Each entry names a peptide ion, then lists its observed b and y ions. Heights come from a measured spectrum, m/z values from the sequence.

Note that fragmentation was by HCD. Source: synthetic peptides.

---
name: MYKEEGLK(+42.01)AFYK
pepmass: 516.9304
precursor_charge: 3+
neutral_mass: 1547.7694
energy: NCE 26
mz: [147.113, 295.111, 310.176, 349.697, 369.660, 406.239, 426.202, 434.750, 457.245, 511.255, 528.282, 546.773, 552.249, 627.840, 681.291, 698.387, 709.372, 738.313, 811.471, 851.397, 997.535, 1092.539, 1126.578]
intensity: [7, 4, 9, 12, 1, 5, 2, 2, 10, 9, 32, 2, 2, 46, 2, 33, 100, 10, 3, 6, 4, 1, 10]
annotation: ["y1", "b2", "y2", "y5^2", "b6^2", "y6^2", "b7^2", "y7^2", "y3", "b8^2", "y4", "b9^2", "b4", "y10^2", "b5", "y5", "y11^2", "b6", "y6", "b7", "y8", "b9", "y9"]

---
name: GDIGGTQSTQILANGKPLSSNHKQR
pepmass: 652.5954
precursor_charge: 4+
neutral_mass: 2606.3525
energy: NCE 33
mz: [173.056, 175.119, 228.130, 284.669, 286.140, 303.178, 343.161, 400.183, 428.723, 431.272, 455.916, 517.290, 533.791, 568.331, 597.839, 626.349, 683.371, 703.050, 718.889, 736.733, 769.068, 769.406, 774.747, 775.432, 831.974, 856.438, 896.003, 946.527, 963.500, 969.522, 990.043, 1066.575, 1251.692, 1365.735]
intensity: [6, 14, 3, 3, 8, 5, 7, 5, 4, 9, 3, 3, 43, 8, 5, 13, 24, 4, 55, 3, 8, 15, 3, 65, 36, 13, 16, 28, 3, 6, 38, 100, 3, 6]
annotation: ["b2", "y1", "y5^3", "y4^2", "b3", "y2", "b4", "b5", "y7^2", "y3", "y12^3", "y14^3", "y9^2", "y4", "y10^2", "y11^2", "y12^2", "y19^3", "y13^2", "y20^3", "b23^3", "y6", "y22^3", "y14^2", "y15^2", "y7", "y16^2", "y17^2", "b20^2", "y8", "y18^2", "y9", "y11", "y12"]

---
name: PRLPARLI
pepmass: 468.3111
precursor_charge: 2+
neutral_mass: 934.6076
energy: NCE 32
mz: [132.102, 245.186, 254.161, 268.171, 285.192, 346.222, 367.245, 402.764, 419.785, 472.324, 535.335, 569.377, 682.461]
intensity: [17, 11, 59, 3, 2, 76, 14, 9, 20, 4, 18, 100, 90]
annotation: ["y1", "y2", "b2", "b5^2", "y5^2", "b6^2", "b3", "b7^2", "y7^2", "y4", "b5", "y5", "y6"]

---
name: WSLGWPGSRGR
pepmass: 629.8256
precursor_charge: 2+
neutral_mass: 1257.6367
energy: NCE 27
mz: [175.119, 232.140, 274.119, 315.178, 408.217, 436.728, 444.224, 493.270, 532.295, 536.786, 629.348, 815.427, 872.449, 985.533, 1072.565, 1084.532]
intensity: [2, 2, 3, 3, 2, 4, 5, 6, 2, 4, 100, 2, 3, 2, 1, 2]
annotation: ["y1", "y2", "b2", "y6^2", "y7^2", "y8^2", "b4", "y9^2", "y5", "y10^2", "y6", "y7", "y8", "y9", "y10", "b10"]

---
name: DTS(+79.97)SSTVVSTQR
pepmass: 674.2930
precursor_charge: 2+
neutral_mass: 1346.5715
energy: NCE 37
mz: [175.119, 217.082, 303.178, 384.080, 404.225, 491.257, 590.326, 689.394, 790.442, 877.474, 964.506]
intensity: [21, 14, 6, 4, 11, 68, 100, 49, 59, 43, 18]
annotation: ["y1", "b2", "y2", "b3", "y3", "y4", "y5", "y6", "y7", "y8", "y9"]

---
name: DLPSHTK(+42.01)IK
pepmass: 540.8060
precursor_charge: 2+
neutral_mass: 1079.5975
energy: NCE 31
mz: [147.113, 229.118, 260.197, 334.708, 378.224, 426.751, 430.302, 483.293, 531.350, 668.409, 755.441, 852.494, 934.499]
intensity: [10, 5, 3, 13, 6, 100, 4, 7, 7, 12, 11, 37, 1]
annotation: ["y1", "b2", "y2", "y5^2", "y6^2", "y7^2", "y3", "y8^2", "y4", "y5", "y6", "y7", "b8"]

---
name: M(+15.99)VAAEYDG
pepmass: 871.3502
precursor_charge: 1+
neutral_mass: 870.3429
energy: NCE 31
mz: [191.066, 247.111, 318.148, 354.130, 389.185, 483.172, 518.228, 554.209, 625.246, 681.291, 796.318]
intensity: [5, 83, 100, 19, 35, 4, 26, 2, 4, 4, 2]
annotation: ["y2", "b2", "b3", "y3", "b4", "y4", "b5", "y5", "y6", "b6", "b7"]

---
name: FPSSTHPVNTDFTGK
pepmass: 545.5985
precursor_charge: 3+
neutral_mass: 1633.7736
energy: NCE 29
mz: [147.113, 204.134, 245.128, 305.182, 329.153, 427.214, 452.250, 489.748, 558.278, 567.277, 592.273, 608.801, 652.318, 657.299, 668.325, 695.833, 744.360, 782.368, 881.436, 978.489, 1115.548]
intensity: [6, 12, 14, 8, 3, 2, 15, 39, 9, 5, 6, 2, 14, 12, 6, 100, 76, 32, 8, 50, 2]
annotation: ["y1", "y2", "b2", "y3", "b6^2", "b8^2", "y4", "y9^2", "y10^2", "y5", "b11^2", "y11^2", "y12^2", "b6", "y6", "y13^2", "y14^2", "y7", "y8", "y9", "y10"]

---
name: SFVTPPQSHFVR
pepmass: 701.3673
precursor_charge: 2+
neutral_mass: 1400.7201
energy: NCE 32
mz: [175.119, 235.108, 274.187, 334.176, 421.256, 435.224, 435.733, 484.259, 534.783, 558.315, 645.347, 773.405, 870.458, 967.511, 1068.558, 1167.627]
intensity: [8, 52, 2, 19, 3, 11, 23, 100, 11, 3, 5, 4, 32, 100, 26, 8]
annotation: ["y1", "b2", "y2", "b3", "y3", "b4", "y7^2", "y8^2", "y9^2", "y4", "y5", "y6", "y7", "y8", "y9", "y10"]

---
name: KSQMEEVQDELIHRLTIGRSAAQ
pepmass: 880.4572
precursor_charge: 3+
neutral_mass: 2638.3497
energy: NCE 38
mz: [147.076, 216.134, 218.114, 344.193, 475.233, 536.815, 589.305, 605.344, 661.886, 702.389, 718.428, 782.950, 803.437, 840.463, 904.492, 916.521, 954.026, 1018.548, 1075.472, 1083.069, 1148.589, 1212.619, 1256.135]
intensity: [100, 8, 16, 5, 3, 4, 6, 11, 5, 6, 17, 64, 13, 18, 20, 13, 23, 21, 4, 26, 24, 4, 18]
annotation: ["y1", "b2", "y2", "b3", "b4", "y10^2", "y6", "y11^2", "y12^2", "y7", "y13^2", "y14^2", "y8", "y15^2", "y16^2", "y9", "y17^2", "y18^2", "b9", "y19^2", "y20^2", "y21^2", "y22^2"]

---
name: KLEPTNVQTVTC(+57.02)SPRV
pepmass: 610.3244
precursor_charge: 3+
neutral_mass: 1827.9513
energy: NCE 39
mz: [118.086, 186.124, 242.186, 371.229, 458.272, 569.329, 618.303, 683.372, 719.350, 782.441, 818.419, 910.499, 919.467, 1047.525]
intensity: [7, 7, 4, 43, 22, 7, 40, 39, 100, 20, 25, 4, 44, 8]
annotation: ["y1", "y3^2", "b2", "b3", "y4", "b5", "y5", "b6", "y6", "b7", "y7", "b8", "y8", "y9"]

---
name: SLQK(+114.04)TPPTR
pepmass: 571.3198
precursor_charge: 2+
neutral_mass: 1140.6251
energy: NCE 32
mz: [175.119, 201.123, 276.167, 329.182, 373.219, 407.233, 433.740, 470.272, 471.262, 527.804, 571.320, 672.367, 769.420, 813.458, 941.516]
intensity: [5, 13, 2, 8, 9, 3, 2, 100, 21, 2, 71, 9, 2, 42, 25]
annotation: ["y1", "b2", "y2", "b3", "y3", "y6^2", "b7^2", "y4", "y7^2", "y8^2", "y5", "b5", "b6", "y6", "y7"]

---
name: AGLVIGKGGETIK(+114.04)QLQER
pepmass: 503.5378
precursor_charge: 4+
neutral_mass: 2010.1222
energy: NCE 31
mz: [129.066, 175.119, 242.150, 304.162, 337.185, 341.218, 432.220, 454.302, 458.254, 500.942, 514.796, 519.950, 545.304, 557.644, 565.320, 590.667, 628.362, 629.841, 647.369, 658.352, 673.363, 686.863, 750.910, 779.421, 835.963, 885.497, 915.501, 1028.585, 1129.632]
intensity: [17, 17, 56, 19, 2, 16, 49, 3, 47, 3, 13, 27, 63, 50, 12, 32, 6, 7, 6, 4, 96, 13, 16, 100, 49, 28, 53, 6, 4]
annotation: ["b2", "y1", "b3", "y2", "y5^2", "b4", "y3", "b5", "y6^2", "y12^3", "y7^2", "y13^3", "y4", "y14^3", "y8^2", "y15^3", "y16^3", "y9^2", "y17^3", "y10^2", "y5", "y11^2", "y12^2", "y13^2", "y14^2", "y15^2", "y6", "y7", "y8"]

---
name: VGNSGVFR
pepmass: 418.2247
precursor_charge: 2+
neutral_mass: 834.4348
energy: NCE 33
mz: [157.097, 175.119, 271.140, 322.187, 358.172, 415.194, 421.256, 478.277, 565.309, 679.352, 736.374]
intensity: [19, 32, 4, 14, 1, 1, 5, 26, 30, 32, 100]
annotation: ["b2", "y1", "b3", "y2", "b4", "b5", "y3", "y4", "y5", "y6", "y7"]